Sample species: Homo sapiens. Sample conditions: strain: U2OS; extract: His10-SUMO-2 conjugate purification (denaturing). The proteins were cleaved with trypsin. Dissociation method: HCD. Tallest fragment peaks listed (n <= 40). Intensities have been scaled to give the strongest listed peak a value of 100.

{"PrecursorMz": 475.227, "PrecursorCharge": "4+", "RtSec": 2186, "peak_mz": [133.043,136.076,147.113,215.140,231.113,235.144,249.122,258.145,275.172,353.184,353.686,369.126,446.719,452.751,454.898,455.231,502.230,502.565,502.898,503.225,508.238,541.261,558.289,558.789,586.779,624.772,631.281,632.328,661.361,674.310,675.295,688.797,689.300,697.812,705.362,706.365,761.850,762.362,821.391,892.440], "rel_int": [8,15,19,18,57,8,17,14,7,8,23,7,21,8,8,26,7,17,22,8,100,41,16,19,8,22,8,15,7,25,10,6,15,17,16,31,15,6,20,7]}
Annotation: 147.11 [y1], 275.17 [y2], 661.36 [y5], 821.39 [y6], 892.44 [y7], 446.72 [y7++], 454.90 [y10+++], 761.85 [y11++], 508.24 [y11+++], 541.26 [y12+++], 258.15 [y2-NH3], 502.23 [y8-NH3++], 674.31 [b5-H2O], 675.30 [b5-NH3], 249.12 [a2], 631.28 [internal-C(cam)RWQ], 133.04 [imm C(cam)]
Peptide call: EFVC(cam)RWQAC(cam)TREQK
Chance of being right: 0.99
Modifications: carbamidomethylation on C4 and carbamidomethylation on C9
Intensity explained: 46%
Bond coverage: 8 of 13
From protein: Zinc finger protein GLI2 (GLI2, P10070)
Protein positions: 469-482
Observed mass: 1896.879 Da
Residues whose order the peaks leave open: E1-F2, R5-Q7, T10-E12